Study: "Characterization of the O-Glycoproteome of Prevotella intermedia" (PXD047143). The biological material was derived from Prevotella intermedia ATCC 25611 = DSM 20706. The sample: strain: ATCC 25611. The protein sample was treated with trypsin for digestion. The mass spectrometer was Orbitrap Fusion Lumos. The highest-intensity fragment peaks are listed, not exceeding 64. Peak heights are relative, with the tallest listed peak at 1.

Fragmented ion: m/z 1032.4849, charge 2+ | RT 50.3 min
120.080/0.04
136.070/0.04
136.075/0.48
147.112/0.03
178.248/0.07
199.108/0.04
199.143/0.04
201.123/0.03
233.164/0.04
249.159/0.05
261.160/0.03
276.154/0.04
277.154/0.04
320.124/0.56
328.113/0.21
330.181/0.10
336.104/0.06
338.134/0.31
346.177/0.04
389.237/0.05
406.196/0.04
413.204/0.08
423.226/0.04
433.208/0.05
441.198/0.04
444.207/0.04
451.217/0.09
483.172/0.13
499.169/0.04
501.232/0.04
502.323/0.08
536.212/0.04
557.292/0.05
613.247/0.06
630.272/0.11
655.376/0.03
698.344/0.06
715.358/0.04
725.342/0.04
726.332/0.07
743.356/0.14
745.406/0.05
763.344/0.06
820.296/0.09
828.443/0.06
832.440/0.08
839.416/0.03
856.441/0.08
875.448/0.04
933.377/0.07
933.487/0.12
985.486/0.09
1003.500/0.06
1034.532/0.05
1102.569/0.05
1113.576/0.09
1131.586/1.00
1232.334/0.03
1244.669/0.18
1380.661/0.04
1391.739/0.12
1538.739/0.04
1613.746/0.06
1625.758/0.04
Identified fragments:
147.11: y1
276.15: y2
389.24: y3
502.32: y4
745.41: y6
832.44: y7
933.49: y8
1034.53: y9
1131.59: y10
1244.67: y11
1391.74: y12
1613.75: y13
338.13: b3
451.22: b4
820.30: b6
933.38: b7
1113.58: y10-H2O
557.29: y10-H2O 2+
320.12: b3-H2O
433.21: b4-H2O
199.11: int PT
233.16: int FL-CO
249.16: int YL-CO
261.16: int FL
277.15: int YL
336.10: int LC[+119.0041]
444.21: int SNEL
483.17: int LC[+119.0041]F
499.17: int YLC[+119.0041]
501.23: int PTTSN
630.27: int PTTSNE
120.08: imm. F
136.08: imm. Y
Peptide candidates:
#1 SSYLC[+119.0041]FLPTTSNELLEK (prob. 0.90)
Mods: cysteinylation on C5 | Calculated mass: 2062.9591 Da | Precursor mass error: -1.9 ppm | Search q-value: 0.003 | Residues the ladder does not order: S1-Y3, N12-E13